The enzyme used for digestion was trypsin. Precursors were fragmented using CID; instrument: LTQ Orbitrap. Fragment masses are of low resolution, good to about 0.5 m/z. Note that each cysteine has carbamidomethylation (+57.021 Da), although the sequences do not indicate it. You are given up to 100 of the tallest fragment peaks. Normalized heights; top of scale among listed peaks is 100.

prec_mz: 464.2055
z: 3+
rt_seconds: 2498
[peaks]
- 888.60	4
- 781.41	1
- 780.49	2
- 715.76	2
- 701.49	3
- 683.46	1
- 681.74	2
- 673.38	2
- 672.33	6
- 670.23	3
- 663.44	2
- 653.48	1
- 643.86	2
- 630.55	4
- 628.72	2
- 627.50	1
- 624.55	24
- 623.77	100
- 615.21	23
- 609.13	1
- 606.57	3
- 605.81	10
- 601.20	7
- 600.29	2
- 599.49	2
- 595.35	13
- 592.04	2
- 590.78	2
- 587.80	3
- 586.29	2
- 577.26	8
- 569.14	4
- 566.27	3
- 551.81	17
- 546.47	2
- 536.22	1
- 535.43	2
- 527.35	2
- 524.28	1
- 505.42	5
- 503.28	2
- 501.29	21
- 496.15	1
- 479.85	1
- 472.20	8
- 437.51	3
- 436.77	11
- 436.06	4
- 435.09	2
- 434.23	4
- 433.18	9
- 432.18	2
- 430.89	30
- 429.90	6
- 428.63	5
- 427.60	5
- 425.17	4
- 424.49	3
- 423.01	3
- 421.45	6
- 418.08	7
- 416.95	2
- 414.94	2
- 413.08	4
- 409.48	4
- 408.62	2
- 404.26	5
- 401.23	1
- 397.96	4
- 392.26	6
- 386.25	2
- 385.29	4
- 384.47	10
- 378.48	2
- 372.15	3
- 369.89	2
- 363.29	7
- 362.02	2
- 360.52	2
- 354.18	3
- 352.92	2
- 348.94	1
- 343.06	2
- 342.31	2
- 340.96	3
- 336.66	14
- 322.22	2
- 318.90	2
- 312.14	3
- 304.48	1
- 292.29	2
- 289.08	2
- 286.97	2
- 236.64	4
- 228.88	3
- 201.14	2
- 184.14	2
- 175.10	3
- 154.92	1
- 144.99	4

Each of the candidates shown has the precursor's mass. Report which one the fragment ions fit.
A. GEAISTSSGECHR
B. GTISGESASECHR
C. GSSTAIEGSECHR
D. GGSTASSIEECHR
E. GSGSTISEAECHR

Best fit: E
b and y ions that find a matching peak: 7 for A, 6 for B, 10 for C, 7 for D and 17 for E.

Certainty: 0.99
Fragment annotation:
- 144.99: b2
- 175.10: y1
- 312.14: y2
- 336.66: y5++
- 372.15: b5-H2O
- 472.20: y3
- 501.29: y8++
- 551.81: y9++
- 595.35: y10++
- 601.20: y4
- 615.21: y11-H2O++ or y11-NH3++
- 623.77: y11++
- 672.33: y5
- 673.38: y5 isotope